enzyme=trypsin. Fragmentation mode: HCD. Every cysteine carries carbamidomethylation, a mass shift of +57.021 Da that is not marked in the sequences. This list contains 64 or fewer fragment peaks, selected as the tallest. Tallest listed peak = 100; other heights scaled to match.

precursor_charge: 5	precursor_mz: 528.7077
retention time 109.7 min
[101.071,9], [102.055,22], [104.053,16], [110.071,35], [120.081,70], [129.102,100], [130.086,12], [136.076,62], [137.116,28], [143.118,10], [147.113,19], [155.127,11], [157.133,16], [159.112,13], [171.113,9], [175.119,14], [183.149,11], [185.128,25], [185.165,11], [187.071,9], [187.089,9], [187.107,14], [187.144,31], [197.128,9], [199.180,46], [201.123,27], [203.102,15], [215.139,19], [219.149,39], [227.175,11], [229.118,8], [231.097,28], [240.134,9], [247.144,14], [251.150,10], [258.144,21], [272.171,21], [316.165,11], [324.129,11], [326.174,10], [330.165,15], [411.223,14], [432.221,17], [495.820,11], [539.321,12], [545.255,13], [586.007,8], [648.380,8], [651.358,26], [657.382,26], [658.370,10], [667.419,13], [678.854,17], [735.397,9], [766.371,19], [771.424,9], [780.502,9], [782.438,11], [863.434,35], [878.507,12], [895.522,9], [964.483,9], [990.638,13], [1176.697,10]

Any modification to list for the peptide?
Negative.

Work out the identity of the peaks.
147.113  y_1 +K
411.223  y_3 +YT
539.321  y_4 +K
667.419  y_5 +K
780.502  y_6 +I
990.638  y_8 +PI
495.820  y_8^2+
1176.697  y_10 +GE
657.382  y_11^2+ +H
878.507  y_15^2+
586.007  y_15^3+
227.175  b_2 +LI
771.424  b_7
658.370  b_18^3+
129.102  y_1-H2O
130.086  y_1-NH3
648.380  y_11-H2O^2+
199.180  a_2
324.129  internal HGE
330.165  internal TEV
102.055  imm(E)
110.071  imm(H)
136.076  imm(Y)

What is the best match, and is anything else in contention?
LIKEGETITEVIHGEPIIKKYTK
Conf.: 99%